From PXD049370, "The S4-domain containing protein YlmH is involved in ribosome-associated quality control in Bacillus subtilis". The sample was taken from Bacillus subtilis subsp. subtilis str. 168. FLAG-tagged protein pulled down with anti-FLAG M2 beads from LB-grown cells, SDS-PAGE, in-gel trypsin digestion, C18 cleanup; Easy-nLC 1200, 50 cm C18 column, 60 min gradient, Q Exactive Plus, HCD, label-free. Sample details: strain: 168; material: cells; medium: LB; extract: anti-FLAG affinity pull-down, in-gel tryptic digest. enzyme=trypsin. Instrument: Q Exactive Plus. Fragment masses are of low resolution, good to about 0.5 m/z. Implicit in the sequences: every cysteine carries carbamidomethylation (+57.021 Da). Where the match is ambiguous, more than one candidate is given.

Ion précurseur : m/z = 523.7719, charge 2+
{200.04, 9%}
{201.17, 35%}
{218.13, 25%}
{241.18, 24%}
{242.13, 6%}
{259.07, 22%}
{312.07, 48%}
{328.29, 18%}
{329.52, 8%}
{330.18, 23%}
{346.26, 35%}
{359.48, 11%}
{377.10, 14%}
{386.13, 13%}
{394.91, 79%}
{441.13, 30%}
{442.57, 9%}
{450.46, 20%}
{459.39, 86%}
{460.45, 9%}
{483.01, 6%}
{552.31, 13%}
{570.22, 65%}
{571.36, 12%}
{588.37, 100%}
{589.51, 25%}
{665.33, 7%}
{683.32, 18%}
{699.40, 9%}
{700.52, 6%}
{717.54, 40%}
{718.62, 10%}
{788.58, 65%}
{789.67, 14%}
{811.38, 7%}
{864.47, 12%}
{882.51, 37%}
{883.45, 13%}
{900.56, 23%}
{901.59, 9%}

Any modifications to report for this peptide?
Nope.

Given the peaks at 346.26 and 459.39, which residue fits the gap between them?
Gap: 113.13 | Match: leucine or isoleucine (L/I) | Residue mass: 113.08

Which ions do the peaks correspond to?
y2 +AK	218.13
y3 +K	346.26
y4 +L	459.39
y5 +E	588.37
y6 +E	717.54
y6²⁺	359.48
y7 +A	788.58
y7²⁺	394.91
b2 +EE	259.07
b3 +A	330.18
b8	900.56
y3-H2O	328.29
y6-H2O	699.40
b2-H2O	241.18
b3-H2O	312.07
b4-H2O	441.13
b5-H2O	570.22
b6-H2O	683.32
b7-H2O	811.38
b8-H2O	882.51
y4+i	460.45
b5-H2O+i	571.36
y5+i	589.51
y6+i	718.62
y7+i	789.67
b8+i	901.59

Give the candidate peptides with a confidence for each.
EEAEELKAK
Confidence: near certain
Alternatives: none close

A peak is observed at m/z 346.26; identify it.
Assignment for m/z 346.26: y3, i.e. the last 3 residues (KAK), charge 1+.

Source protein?
Large ribosomal subunit protein bL12 (rplL, P02394), residues 104 to 112.

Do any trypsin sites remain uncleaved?
Cleavage did not occur after K7; the total is 1.